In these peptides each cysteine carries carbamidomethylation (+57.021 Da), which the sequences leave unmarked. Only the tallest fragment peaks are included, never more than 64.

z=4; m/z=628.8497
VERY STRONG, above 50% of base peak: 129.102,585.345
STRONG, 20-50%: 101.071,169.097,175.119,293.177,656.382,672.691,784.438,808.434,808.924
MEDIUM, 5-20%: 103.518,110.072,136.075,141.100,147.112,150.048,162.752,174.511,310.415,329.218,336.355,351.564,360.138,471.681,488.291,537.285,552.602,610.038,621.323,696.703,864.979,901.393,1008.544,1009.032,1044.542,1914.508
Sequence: KSLPAPVAQRPDSPGGGLQAPGQKR
Chance of being right: 90%
Competing matches: none in contention
Calculated mass: 2511.3670 Da
Mass error: +1.1 ppm
Explained intensity: 48%
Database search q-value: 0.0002
Protein: Intracellular hyaluronan-binding protein 4 (HABP4, Q5JVS0)
Precursor neutral mass: 2511.370 Da
Labelled peaks:
- imm Q, 101.07
- int. PA, 169.10
- y1, 175.12
- y5²⁺, 293.18
- b3, 329.22
- y4, 488.29
- y5, 585.35
- y6, 656.38
- y20³⁺, 672.69
- y7, 784.44
- b17²⁺, 808.43
- b18²⁺, 864.98
- y20²⁺, 1008.54

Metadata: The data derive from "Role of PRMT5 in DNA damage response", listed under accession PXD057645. The analysed material came from Homo sapiens. The sample: treatment: untreated. Proteins were proteolysed with trypsin. Instrument used: Orbitrap Exploris 240. Fragmentation used: HCD.